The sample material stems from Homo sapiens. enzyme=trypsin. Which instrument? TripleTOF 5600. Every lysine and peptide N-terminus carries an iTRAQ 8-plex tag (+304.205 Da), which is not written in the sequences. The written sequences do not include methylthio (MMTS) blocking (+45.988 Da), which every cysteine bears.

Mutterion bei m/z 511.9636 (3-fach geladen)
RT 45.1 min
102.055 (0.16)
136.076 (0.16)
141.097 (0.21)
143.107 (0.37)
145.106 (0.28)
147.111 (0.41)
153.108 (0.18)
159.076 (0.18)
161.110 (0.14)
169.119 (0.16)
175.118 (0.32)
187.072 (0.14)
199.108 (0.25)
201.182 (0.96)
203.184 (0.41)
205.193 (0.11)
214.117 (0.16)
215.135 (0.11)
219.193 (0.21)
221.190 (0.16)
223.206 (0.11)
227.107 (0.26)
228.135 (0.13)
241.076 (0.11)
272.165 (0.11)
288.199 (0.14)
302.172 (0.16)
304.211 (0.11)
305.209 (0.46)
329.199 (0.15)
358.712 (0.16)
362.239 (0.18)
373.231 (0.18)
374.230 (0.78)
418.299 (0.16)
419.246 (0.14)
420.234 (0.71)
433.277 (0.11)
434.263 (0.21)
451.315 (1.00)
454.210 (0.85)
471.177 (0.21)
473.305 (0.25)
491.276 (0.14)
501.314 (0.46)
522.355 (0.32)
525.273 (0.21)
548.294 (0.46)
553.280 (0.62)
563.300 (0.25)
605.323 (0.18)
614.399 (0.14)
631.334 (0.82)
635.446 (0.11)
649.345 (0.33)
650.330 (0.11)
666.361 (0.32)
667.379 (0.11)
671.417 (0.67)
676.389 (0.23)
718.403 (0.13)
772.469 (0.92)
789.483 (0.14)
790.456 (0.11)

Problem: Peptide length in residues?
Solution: The peptide has 12 residues.

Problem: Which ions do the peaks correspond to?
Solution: y7 = 772.469; b4-H2O = 631.334; b1 = 420.234; y6 = 671.417; b3 = 548.294; y4 = 501.314; b4 = 649.345; y1 = 175.118; y5 = 614.399; y2 = 288.199; b2 = 491.276

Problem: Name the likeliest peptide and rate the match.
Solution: DAGTITGLNVLR
Confidence: 90%

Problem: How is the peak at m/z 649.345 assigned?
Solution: mz=649.345; ion=b4; description=the first 4 residues (DAGT), charge 1+

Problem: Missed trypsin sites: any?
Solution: None.